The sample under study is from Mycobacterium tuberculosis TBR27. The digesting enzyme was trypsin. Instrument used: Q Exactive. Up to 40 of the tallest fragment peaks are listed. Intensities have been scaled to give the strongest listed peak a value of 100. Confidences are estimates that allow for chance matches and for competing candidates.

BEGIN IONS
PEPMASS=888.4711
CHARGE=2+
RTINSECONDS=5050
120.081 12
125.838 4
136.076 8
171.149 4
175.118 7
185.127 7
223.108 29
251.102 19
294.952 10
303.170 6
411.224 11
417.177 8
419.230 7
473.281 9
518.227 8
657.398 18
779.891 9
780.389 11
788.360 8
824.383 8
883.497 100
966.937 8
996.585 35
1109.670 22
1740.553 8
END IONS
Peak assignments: y1 = 175.12, y4 = 473.28, y6 = 657.40, y8 = 883.50, y9 = 996.59, y10 = 1109.67, b2 = 251.10, b5-18 = 518.23, a2 = 223.11, internal AI = 185.13, internal LPEA = 411.22, internal LDGM = 417.18, immonium Y = 136.08
Shortlist: {"SYLDGMLLPEAILANR": "90%"}
Modifications: none; Theoretical neutral mass: 1774.9288 Da; Taxon: Mycobacterium tuberculosis